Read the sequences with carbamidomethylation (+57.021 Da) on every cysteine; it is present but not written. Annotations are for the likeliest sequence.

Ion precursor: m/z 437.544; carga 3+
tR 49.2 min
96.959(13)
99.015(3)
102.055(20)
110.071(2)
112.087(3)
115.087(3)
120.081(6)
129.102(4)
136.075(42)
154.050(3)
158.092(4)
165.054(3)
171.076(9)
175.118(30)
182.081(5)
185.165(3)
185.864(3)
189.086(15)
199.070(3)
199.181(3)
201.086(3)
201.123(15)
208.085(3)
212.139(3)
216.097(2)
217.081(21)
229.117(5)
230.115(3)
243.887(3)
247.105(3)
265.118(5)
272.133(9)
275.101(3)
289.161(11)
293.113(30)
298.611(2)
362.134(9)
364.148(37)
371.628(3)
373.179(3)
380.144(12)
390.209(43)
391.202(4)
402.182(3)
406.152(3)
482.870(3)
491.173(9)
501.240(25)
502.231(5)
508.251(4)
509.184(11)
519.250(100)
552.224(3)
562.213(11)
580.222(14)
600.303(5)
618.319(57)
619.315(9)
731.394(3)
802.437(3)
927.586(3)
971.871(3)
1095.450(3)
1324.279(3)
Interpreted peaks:
* 102.055 = immonium E
* 112.087 = immonium R-NH3
* 136.075 = immonium Y
* 158.092 = y1-NH3
* 175.118 = y1
* 189.086 = a2
* 199.070 = b2-H2O
* 201.086 = internal-EA
* 201.123 = internal-VE-CO
* 216.097 = internal-TN
* 217.081 = b2
* 229.117 = internal-VE
* 265.118 = internal-Q(deam)Y-CO
* 272.133 = y2-NH3
* 289.161 = y2
* 293.113 = internal-Q(deam)Y
* 362.134 = b3-H2O
* 364.148 = internal-YEA
* 373.179 = y3-NH3
* 380.144 = b3
* 390.209 = y3
* 491.173 = b4-H2O
* 501.240 = y4-H2O
* 509.184 = b4
* 519.250 = y4
* 552.224 = a5
* 562.213 = b5-H2O
* 580.222 = b5
* 600.303 = y5-H2O
* 618.319 = y5
* 802.437 = y7
Proposed peptide: SQ(deam)YEALVETNR
ID confidence: 98%
Other contenders: -
Modifications: deamidation on Q2; Chemical formula: C55H87N15O22; Calculated monoisotopic mass: 1309.6150 Da; Share of listed intensity explained: 82%; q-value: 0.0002; Precursor neutral mass: 1309.610 Da; Stretches of unproven order: S1-Q2

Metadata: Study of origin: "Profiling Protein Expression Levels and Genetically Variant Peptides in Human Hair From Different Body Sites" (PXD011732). Sample origin: Homo sapiens. Digestion of the proteins employed trypsin. Which instrument and fragmentation? Q Exactive and HCD.